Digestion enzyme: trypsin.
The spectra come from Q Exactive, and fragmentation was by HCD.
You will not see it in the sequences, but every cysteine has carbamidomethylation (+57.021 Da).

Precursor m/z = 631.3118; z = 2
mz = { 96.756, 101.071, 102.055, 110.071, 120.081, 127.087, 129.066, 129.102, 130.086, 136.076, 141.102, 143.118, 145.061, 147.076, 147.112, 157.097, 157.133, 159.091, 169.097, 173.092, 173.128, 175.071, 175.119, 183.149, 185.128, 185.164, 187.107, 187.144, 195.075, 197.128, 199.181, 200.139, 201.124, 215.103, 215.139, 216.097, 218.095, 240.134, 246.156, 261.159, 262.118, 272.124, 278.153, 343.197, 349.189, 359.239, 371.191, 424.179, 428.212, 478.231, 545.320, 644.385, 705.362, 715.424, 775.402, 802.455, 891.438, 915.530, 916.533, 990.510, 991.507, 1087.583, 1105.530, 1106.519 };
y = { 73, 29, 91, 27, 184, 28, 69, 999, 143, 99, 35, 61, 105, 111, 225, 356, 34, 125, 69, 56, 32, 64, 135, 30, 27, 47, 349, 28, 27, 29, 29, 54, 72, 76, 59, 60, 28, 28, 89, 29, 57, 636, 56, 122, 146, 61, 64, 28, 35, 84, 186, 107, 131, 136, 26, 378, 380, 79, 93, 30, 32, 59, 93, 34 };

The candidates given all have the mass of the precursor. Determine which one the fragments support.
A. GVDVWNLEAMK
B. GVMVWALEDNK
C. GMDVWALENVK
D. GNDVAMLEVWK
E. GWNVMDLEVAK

Which one? A, GVDVWNLEAMK. b and y ions with a match: 11 for A, 4 for B, 1 for C, 1 for D and 1 for E.

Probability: 0.90
Assigned peaks:
- 102.055: imm(E)
- 129.102: a2
- 130.086: y1-NH3
- 147.112: y1
- 157.097: b2
- 159.091: imm(W)
- 187.107: internal VD-CO
- 215.103: internal VD
- 272.124: b3
- 278.153: y2
- 343.197: a4
- 349.189: y3
- 371.191: b4
- 428.212: internal NLEA
- 478.231: y4
- 705.362: y6
- 891.438: y7
- 990.510: y8
- 991.507: y8 13C
- 1105.530: y9